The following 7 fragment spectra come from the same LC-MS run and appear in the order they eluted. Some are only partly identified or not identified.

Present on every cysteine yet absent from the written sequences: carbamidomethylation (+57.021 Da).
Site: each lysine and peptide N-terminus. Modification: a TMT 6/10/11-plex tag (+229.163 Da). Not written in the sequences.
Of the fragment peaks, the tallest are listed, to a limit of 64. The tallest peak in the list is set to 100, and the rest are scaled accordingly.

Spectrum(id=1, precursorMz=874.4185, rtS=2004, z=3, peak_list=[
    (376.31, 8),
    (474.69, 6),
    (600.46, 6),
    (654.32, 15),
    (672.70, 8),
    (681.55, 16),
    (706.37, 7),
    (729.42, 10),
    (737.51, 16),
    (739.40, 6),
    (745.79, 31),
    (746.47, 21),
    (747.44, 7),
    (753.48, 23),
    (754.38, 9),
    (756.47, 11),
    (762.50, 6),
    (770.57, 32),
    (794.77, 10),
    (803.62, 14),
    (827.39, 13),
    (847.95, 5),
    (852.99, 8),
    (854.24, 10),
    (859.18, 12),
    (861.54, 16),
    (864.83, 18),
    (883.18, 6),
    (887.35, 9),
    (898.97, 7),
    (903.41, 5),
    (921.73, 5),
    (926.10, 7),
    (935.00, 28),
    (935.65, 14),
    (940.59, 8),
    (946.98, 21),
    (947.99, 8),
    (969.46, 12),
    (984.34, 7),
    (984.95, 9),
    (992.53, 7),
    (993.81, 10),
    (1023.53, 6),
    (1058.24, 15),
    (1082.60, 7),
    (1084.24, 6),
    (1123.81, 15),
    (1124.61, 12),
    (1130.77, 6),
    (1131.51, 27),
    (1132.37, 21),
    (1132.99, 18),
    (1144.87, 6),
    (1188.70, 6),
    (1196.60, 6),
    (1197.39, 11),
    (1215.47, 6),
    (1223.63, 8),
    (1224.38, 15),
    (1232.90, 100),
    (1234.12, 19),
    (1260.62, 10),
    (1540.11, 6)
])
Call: QQNESAEDEQELSEVFMK with a sodium ion in place of a proton (+21.982 Da); the site is not settled - probable, 90%
Ions assigned: 770.57 -> b11++, 745.79 -> y10++, 935.00 -> b14++, 1131.51 -> b8, 753.48 -> y4, 946.98 -> y14++, 1132.37 -> b8 M+1, 1132.99 -> y17++, 681.55 -> y9++, 861.54 -> b13-H2O++, 654.32 -> y3, 1123.81 -> b17++ or y17-H2O++, 1058.24 -> b16++, 803.62 -> y11++, 969.46 -> y6, 1260.62 -> b9, 729.42 -> b4, 754.38 -> y4 M+1, 887.35 -> b6, 376.31 -> y1, 984.34 -> b15++, 926.10 -> b14-H2O++, 1082.60 -> y7, 600.46 -> b3, 903.41 -> y13++

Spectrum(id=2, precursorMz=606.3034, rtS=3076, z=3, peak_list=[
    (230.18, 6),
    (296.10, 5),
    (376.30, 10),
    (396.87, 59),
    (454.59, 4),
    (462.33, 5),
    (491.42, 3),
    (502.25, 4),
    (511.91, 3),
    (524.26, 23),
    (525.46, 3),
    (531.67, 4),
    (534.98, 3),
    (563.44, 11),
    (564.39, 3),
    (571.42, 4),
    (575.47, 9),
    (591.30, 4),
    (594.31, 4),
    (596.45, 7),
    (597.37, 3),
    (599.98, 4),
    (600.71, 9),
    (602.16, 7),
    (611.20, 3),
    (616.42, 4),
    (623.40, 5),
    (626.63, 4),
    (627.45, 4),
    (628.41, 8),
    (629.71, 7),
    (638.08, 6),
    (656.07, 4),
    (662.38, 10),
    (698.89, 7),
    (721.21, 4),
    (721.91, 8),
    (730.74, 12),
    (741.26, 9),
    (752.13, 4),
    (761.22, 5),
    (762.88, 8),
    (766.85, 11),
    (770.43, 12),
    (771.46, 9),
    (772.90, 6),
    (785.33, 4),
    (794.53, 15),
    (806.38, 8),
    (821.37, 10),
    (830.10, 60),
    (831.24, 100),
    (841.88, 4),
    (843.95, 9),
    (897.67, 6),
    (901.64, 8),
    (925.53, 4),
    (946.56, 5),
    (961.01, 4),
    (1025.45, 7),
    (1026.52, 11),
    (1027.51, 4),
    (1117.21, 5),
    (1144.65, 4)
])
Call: FGELFSDFCSK with a sodium ion in place of a proton (+21.982 Da); the site is not settled - uncertain, 40%
Ions assigned: 524.26 -> b7++, 770.43 -> y4, 563.44 -> b3, 376.30 -> y1, 600.71 -> p-H2O+++, 623.40 -> y3, 571.42 -> y7++, 564.39 -> b3 M+1

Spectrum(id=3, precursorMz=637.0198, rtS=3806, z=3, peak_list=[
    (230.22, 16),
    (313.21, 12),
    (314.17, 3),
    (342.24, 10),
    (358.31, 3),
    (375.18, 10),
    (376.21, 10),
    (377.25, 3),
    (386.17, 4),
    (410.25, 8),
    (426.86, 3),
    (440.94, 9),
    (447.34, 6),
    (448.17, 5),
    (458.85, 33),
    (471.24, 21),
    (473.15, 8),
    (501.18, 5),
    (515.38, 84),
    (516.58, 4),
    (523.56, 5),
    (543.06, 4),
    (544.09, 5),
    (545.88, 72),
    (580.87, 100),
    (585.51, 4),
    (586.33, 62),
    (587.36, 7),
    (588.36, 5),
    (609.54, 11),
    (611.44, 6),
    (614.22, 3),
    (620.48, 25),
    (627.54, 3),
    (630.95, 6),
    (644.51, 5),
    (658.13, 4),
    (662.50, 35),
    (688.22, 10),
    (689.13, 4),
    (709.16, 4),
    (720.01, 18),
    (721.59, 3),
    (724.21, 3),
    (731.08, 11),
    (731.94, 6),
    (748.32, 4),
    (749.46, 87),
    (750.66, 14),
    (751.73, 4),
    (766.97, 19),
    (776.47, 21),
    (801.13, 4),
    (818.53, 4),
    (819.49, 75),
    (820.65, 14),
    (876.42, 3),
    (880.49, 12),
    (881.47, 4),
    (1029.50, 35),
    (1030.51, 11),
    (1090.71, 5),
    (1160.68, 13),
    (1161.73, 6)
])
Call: VMEVMPLMYD(-h2o)LK - outside chance, 30%
Ions assigned: 580.87 -> b8++, 749.46 -> y4, 515.38 -> b7++, 819.49 -> b5, 545.88 -> y7++, 586.33 -> y3, 662.50 -> b9++, 1029.50 -> b7, 458.85 -> b6++, 471.24 -> y2-H2O, 820.65 -> b5 M+1, 750.66 -> y4 M+1, 1160.68 -> b8, 880.49 -> y5, 1030.51 -> b7 M+1, 376.21 -> y1, 688.22 -> b4, 375.18 -> y4++, 440.94 -> y5++, 587.36 -> y3 M+1, 1161.73 -> b8 M+1, 611.44 -> y8++, 1090.71 -> y7, 689.13 -> b4 M+1, 881.47 -> y5 M+1, 377.25 -> y1 M+1, 358.31 -> y1-H2O

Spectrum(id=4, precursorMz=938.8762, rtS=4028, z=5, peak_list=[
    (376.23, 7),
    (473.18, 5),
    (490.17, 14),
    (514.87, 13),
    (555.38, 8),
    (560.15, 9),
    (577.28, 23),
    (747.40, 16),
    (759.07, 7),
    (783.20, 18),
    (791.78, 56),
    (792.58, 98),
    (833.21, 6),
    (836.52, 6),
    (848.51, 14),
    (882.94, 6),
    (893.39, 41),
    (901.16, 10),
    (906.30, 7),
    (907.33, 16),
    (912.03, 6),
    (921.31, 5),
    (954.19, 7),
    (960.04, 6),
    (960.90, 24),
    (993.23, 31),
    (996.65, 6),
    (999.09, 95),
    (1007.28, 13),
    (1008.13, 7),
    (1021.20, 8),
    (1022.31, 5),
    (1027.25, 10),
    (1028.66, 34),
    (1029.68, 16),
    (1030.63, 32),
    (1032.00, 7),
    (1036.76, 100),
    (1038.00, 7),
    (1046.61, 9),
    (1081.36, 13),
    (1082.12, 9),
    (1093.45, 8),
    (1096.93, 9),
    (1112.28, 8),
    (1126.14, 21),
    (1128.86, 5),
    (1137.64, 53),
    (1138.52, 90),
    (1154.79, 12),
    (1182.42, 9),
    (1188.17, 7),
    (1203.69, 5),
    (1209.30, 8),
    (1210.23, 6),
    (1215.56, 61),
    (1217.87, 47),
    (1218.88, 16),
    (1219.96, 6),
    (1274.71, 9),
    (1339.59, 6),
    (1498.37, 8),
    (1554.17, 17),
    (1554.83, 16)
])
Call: NFVENFCAITGQSLNHVLCNQDSDLPEGATVPALGLSNK picked at isotope +2 - uncertain, 55%; N(deam)FVENFCAITGQSLNHVLCNQDSDLPEGATVPALGLSNK picked at isotope +1 - outside chance, 10%; NFVENFCAITGQSLN(deam)HVLCNQDSDLPEGATVPALGLSNK picked at isotope +1 - outside chance, 10%; NFVENFCAITGQSLNHVLCN(deam)QDSDLPEGATVPALGLSNK picked at isotope +1 - outside chance, 5%
Either deamidation, or the instrument picked a heavier isotope.
Ions assigned, assuming the first: 791.78 -> y14++, 1137.64 -> b18++, 1217.87 -> b19++, 1028.66 -> y8, 577.28 -> y3, 1554.17 -> b25++, 1029.68 -> y8 M+1, 747.40 -> y5, 490.17 -> y2, 848.51 -> y15++, 1081.36 -> b17++, 514.87 -> y8++, 1007.28 -> y18++, 1027.25 -> y27+++, 1274.71 -> b20++, 376.23 -> y1, 833.21 -> b5

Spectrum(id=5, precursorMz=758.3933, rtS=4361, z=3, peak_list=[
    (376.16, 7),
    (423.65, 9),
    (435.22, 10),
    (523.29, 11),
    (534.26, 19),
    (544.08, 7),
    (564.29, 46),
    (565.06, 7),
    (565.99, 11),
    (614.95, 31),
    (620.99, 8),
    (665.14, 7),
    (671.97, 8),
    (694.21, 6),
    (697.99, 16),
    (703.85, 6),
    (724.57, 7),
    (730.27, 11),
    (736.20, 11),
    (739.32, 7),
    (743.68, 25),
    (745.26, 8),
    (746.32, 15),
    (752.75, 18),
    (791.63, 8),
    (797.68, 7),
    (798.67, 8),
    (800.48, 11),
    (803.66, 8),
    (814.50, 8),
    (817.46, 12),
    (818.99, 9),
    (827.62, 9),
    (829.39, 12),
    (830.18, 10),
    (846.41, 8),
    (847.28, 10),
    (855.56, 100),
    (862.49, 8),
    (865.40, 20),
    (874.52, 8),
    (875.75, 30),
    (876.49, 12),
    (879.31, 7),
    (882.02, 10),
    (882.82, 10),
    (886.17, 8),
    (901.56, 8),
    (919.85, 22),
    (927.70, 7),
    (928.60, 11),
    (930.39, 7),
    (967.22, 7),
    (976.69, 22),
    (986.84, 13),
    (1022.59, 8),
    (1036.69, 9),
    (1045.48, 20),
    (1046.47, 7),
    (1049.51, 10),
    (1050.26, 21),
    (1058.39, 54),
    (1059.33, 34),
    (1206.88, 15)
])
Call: ANEAMAIDTLLISDELFR and a sodium ion in place of a proton (+21.982 Da), position not fixed by the fragments - probable, 90%
Ions assigned: 855.56 -> b14++, 564.29 -> y4, 614.95 -> y10++, 743.68 -> b12++, 919.85 -> b15++, 976.69 -> b16++, 1050.26 -> b17++, 865.40 -> y15++, 1045.48 -> b8, 746.32 -> b5, 986.84 -> y17++, 817.46 -> b6, 435.22 -> y3, 846.41 -> b14-H2O++, 1046.47 -> b8 M+1

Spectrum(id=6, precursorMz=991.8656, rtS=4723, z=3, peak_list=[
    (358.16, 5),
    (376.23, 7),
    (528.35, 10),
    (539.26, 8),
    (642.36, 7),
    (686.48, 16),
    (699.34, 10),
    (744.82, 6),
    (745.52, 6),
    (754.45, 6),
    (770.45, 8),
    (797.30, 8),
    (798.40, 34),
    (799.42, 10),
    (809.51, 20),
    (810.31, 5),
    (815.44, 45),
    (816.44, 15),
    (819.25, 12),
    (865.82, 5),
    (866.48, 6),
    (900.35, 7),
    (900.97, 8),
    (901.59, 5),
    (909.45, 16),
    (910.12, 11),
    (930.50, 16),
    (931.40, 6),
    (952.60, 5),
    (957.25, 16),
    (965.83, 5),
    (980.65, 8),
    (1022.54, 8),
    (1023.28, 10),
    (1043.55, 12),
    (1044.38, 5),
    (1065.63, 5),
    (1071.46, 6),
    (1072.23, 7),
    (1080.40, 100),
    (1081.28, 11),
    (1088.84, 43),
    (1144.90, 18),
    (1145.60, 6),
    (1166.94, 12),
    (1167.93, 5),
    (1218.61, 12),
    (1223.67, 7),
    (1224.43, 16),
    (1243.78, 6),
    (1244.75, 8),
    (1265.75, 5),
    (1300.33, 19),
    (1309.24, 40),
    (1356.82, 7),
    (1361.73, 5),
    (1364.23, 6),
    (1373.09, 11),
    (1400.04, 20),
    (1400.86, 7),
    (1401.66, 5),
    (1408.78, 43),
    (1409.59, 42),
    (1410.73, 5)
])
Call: QGLNGVPILSEEELSLLDEFYK plus a sodium ion in place of a proton (+21.982 Da), site not determined - probable, 90%
Ions assigned: 1080.40 -> b18++, 815.44 -> y4, 1088.84 -> y16++, 798.40 -> b6, 809.51 -> b13++, 1144.90 -> b19++, 686.48 -> y3, 930.50 -> y5, 957.25 -> b16-H2O++, 909.45 -> b15++, 816.44 -> y4 M+1, 1166.94 -> y18++, 1043.55 -> y6, 1218.61 -> b20++, 819.25 -> y11++, 799.42 -> b6 M+1, 528.35 -> b3, 699.34 -> b5, 770.45 -> a6, 539.26 -> y2, 1022.54 -> b17++, 980.65 -> a8, 1223.67 -> y19++, 642.36 -> b4, 1356.82 -> y9, 376.23 -> y1, 931.40 -> y5 M+1, 754.45 -> y10++, 1243.78 -> y8, 1044.38 -> y6 M+1

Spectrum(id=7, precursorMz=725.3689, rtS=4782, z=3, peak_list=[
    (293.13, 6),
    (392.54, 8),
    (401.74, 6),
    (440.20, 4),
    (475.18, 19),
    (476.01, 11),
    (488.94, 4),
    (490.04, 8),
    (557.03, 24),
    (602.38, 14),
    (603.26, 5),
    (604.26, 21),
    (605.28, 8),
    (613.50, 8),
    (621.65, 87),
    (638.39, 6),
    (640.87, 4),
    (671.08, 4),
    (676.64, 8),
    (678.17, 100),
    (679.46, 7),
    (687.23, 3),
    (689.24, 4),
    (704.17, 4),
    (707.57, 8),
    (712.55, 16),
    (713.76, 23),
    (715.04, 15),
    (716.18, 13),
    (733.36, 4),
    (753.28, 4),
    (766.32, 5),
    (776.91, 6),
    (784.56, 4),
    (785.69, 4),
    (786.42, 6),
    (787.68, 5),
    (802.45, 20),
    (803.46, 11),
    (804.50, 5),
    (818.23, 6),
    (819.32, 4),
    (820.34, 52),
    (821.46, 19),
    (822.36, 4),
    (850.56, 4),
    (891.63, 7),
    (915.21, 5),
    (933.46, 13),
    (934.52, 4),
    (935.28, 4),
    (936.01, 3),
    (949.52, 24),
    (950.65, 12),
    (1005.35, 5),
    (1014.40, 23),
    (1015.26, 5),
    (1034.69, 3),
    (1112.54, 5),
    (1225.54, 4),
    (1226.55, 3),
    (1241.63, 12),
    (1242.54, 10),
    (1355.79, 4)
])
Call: NNQFNQDELALMEK + a sodium ion in place of a proton (+21.982 Da) (site open) - outside chance, 30%
Ions assigned: 678.17 -> b9++, 621.65 -> b8++, 820.34 -> y5, 557.03 -> b7++, 713.76 -> b10++, 802.45 -> y5-H2O, 821.46 -> y5 M+1, 933.46 -> y6, 1241.63 -> b8, 803.46 -> y5-H2O M+1, 1242.54 -> b8 M+1, 1112.54 -> b7, 733.36 -> b4, 934.52 -> y6 M+1, 440.20 -> b2-H2O

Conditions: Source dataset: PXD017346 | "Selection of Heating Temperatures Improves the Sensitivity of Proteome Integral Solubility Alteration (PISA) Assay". The sample is from Homo sapiens. Sample details: material: cell line lysate. Proteins were digested with trypsin. Instrument: Orbitrap Fusion (fragmentation by CID). Fragment tolerance: 0.5 m/z.